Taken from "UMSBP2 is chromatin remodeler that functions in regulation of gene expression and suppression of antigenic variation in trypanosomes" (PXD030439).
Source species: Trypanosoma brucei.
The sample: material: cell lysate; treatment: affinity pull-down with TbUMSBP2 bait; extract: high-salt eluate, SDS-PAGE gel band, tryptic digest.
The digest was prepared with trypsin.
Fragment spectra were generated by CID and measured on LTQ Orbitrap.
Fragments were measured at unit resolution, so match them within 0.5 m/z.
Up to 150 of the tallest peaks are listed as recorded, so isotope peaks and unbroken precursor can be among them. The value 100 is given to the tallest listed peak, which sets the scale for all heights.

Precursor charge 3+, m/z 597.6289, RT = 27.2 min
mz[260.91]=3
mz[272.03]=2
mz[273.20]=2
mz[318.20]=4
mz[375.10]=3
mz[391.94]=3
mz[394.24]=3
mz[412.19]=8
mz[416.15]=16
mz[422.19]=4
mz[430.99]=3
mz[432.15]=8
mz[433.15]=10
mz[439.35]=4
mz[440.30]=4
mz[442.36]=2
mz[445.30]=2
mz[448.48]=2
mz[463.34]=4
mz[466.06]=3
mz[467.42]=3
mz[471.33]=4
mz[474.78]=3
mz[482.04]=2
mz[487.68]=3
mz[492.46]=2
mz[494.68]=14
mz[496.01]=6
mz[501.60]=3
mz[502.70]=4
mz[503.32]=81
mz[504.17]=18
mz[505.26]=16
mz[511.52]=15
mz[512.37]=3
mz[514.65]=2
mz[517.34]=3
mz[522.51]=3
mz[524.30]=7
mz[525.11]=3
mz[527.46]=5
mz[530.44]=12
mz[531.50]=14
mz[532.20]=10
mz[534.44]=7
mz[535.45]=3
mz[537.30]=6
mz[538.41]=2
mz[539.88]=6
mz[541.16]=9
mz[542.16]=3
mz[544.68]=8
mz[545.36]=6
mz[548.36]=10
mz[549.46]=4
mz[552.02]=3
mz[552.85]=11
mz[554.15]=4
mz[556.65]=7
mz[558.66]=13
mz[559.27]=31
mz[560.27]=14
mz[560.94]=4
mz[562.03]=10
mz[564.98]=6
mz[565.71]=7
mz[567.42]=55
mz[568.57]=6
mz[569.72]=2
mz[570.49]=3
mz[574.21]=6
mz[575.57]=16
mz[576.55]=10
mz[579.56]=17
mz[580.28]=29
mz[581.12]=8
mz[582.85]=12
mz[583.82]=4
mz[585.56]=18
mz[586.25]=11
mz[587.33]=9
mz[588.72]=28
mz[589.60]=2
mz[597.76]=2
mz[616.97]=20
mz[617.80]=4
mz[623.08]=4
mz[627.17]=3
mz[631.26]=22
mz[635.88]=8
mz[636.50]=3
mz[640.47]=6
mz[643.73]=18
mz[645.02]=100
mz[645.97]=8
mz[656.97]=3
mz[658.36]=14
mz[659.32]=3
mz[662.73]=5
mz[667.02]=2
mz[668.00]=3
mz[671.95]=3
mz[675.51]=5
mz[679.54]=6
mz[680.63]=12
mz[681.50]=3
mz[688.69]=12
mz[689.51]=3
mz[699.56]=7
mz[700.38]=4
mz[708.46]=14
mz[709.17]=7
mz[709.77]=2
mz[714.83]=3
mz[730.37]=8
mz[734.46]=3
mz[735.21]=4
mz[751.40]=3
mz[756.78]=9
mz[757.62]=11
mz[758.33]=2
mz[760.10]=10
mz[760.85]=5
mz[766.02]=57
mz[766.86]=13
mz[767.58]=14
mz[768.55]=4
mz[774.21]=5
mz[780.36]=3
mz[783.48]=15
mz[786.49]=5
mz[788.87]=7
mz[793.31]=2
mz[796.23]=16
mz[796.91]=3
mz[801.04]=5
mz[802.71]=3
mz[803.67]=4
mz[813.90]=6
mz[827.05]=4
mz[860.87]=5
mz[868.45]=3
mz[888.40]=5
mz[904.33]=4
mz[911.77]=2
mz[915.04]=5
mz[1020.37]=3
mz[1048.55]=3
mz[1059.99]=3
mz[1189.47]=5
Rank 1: SIGPGFVQQM[+15.9949]QVAC[+57.0215]PR
Est. probability: 0.99
Formula: C76H123N23O23S2 | Theoretical neutral mass: 1789.8604 Da | Matched intensity: 32% | Bonds covered: 10 of 15 | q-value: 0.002 | Protein: Chaperone protein DnaJ, putative (30J2.30, Q585V4) | Position in protein: 167-182
Peak assignments:
* 412.19 = b5
* 432.15 = y3
* 503.32 = y4 or y8++
* 531.50 = b10++
* 559.27 = b6
* 560.27 = b6 13C
* 567.42 = y9++
* 586.25 = b11-H2O++
* 616.97 = y10++
* 645.02 = b12++
* 658.36 = b7
* 659.32 = b7 13C
* 680.63 = b13++
* 730.37 = y6
* 767.58 = y13++
* 786.49 = b8
* 796.23 = y14++
* 1189.47 = b11